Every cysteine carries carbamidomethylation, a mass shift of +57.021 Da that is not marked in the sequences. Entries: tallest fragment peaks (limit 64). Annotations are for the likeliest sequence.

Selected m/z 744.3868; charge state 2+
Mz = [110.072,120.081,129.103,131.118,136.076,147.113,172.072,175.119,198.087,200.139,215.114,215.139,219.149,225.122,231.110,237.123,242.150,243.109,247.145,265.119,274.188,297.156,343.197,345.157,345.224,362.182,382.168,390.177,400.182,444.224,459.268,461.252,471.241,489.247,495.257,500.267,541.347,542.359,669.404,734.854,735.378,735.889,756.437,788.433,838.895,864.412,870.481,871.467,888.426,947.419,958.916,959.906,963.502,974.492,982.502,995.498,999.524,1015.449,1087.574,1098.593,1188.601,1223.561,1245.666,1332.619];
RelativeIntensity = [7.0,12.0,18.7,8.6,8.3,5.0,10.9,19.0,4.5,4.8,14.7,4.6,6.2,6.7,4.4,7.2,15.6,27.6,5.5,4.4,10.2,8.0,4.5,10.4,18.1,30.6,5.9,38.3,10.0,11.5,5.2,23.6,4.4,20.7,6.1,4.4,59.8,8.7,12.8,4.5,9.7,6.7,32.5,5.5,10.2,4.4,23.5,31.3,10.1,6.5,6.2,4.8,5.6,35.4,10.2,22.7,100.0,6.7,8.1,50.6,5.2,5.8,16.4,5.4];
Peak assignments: immonium F 120.081, b3+ 172.072, y1+ 175.119, a4+ 215.114, int(FV-CO) 219.149, b4+ 243.109, int(FV) 247.145, y2+ 274.188, y3+ 345.224, a5+ 362.182, b5+ 390.177, a6+ 461.252, b6+ 489.247, y9++ 500.267, y5+ 541.347, y6+ 669.404, parent-H2O++ 735.378, y7+ 756.437, y8+ 871.467, b10+ 947.419, y9-NH3+ 982.502, y9+ 999.524, y10+ 1098.593, y11+ 1245.666
Likeliest peptide: GGGAFVQN(deam)SQPVAVR (prob. 70%); GGGAFVQ(deam)NSQPVAVR (prob. 30%)
Protein match: Kinesin-1 heavy chain (KIF5B, P33176); Protein positions: 942-956; Taxon: Homo sapiens; Precursor neutral mass: 1486.759 Da

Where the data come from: The sample analysed here came from Homo sapiens. The sample: material: glioblastoma cell line cells. The peptide ions were fragmented by HCD.